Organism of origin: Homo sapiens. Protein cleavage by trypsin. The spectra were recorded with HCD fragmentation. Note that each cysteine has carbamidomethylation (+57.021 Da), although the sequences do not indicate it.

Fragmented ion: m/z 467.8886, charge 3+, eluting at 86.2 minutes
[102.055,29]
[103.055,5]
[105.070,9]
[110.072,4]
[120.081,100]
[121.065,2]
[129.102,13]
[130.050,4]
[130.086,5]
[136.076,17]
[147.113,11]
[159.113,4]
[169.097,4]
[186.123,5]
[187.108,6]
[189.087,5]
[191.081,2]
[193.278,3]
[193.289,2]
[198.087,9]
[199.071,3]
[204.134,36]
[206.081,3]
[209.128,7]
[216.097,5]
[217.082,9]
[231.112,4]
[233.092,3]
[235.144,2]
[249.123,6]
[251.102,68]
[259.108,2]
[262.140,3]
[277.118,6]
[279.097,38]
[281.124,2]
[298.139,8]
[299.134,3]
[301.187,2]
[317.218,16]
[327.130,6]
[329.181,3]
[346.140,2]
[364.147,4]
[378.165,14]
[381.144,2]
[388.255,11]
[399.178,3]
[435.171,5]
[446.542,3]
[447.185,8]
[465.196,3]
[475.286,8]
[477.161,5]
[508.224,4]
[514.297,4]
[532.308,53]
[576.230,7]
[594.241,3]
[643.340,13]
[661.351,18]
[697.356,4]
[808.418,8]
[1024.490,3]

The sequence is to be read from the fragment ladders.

Converting the precursor at m/z 467.8886 (3+) to neutral mass gives 1400.644 Da.

y series, C-terminal residue first, counted from water plus a proton (19.018):
y1 147.113: +128.095 = K
y2 204.134: +57.021 = G
y3 317.218: +113.084 = L/I
y4 388.255: +71.037 = A
y5 475.286: +87.031 = S
y6 532.308: +57.022 = G
y7 661.351: +129.043 = E
y8 808.418: +147.067 = F
y10 1024.490: +216.072 = a gap, perhaps D + T, or E + S
Spacing between the final y ion and MH+: 377.16 = an open gap

Starting from a proton (1.007), the b series reads from the N-terminus:
b2 279.097: +278.090 = a gap, perhaps D + Y, or F + M, or M + M(+15.99)
b3 378.165: +99.068 = V
b4 465.196: +87.031 = S
b5 594.241: +129.045 = a mass that would fit E

Sequence with mass gaps: [278.090]VS[129.045]FEGSALGK. L stands for leucine or isoleucine, which have the same mass.

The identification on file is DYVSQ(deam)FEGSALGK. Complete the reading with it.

DY weighs 278.090, for the gap of 278.090.
Q(deam) weighs 129.043, for the gap of 129.045.
Total: 1400.646 Da calculated, 1400.644 Da from the precursor.

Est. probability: 0.99
Assigned peaks: 147.113 = y1 +K; 204.134 = y2 +G; 317.218 = y3 +L; 159.113 = y3++; 388.255 = y4 +A; 475.286 = y5 +S; 532.308 = y6 +G; 661.351 = y7 +E; 808.418 = y8 +F; 1024.490 = y10 +SQ(deam); 279.097 = b2 +DY; 378.165 = b3 +V; 465.196 = b4 +S; 594.241 = b5 +Q(deam); 129.102 = y1-H2O; 130.086 = y1-NH3; 186.123 = y2-H2O; 187.108 = y2-NH3; 514.297 = y6-H2O; 643.340 = y7-H2O; 447.185 = b4-H2O; 576.230 = b5-H2O; 251.102 = a2; 189.087 = internal SQ(deam)-CO; 198.087 = internal GSA-H2O; 199.071 = internal SQ(deam)-H2O; 216.097 = internal GSA; 217.082 = internal SQ(deam); 249.123 = internal Q(deam)F-CO; 277.118 = internal Q(deam)F; 329.181 = internal GSAL; 346.140 = internal SQ(deam)F-H2O; 364.147 = internal SQ(deam)F; 102.055 = immonium E; 120.081 = immonium F; 136.076 = immonium Y